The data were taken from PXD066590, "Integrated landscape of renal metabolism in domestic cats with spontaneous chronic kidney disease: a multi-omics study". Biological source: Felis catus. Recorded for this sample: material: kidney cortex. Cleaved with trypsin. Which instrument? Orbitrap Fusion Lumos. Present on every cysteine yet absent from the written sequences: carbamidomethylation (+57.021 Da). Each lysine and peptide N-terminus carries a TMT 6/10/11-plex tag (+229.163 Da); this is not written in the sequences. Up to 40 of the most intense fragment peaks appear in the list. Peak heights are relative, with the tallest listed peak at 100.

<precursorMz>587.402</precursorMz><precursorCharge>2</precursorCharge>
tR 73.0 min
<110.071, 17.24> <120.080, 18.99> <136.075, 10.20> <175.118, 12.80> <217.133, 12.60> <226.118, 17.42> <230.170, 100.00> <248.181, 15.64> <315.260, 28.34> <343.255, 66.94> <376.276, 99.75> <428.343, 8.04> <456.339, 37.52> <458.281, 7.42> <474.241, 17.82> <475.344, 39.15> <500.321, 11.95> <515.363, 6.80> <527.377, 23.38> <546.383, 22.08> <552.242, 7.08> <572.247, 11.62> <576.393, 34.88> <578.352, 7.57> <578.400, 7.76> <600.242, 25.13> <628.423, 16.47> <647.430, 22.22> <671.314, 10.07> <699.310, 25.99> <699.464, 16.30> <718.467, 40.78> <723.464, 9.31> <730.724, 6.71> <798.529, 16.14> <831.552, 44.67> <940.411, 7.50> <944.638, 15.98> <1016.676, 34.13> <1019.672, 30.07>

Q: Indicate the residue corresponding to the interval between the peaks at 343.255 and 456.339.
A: Difference 113.084, in line with leucine or isoleucine (L/I) (residue mass 113.084).

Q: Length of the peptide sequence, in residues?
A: Peptide length = 7 residues.

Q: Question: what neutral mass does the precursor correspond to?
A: Multiplying (m/z − 1.00728) by 2 gives a neutral mass of 1172.789 Da.

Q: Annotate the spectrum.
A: 376.276 y1 +K, 475.344 y2 +V, 546.383 y3 +A, 647.430 y4 +T, 718.467 y5 +A, 831.552 y6 +I, 343.255 b1 +L, 456.339 b2 +I, 527.377 b3 +A, 628.423 b4 +T, 699.464 b5 +A, 798.529 b6 +V, 315.260 a1, 428.343 a2, 578.400 prec-H2O(2+), 230.170 cleaved tag

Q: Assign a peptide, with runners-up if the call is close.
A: {"LIATAVK": 0.99}

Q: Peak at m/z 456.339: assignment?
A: The peak at m/z 456.339 belongs to b2, i.e. the first 2 residues (LI), charge 1+.

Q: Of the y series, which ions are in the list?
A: y1, y2, y3, y4, y5 and y6.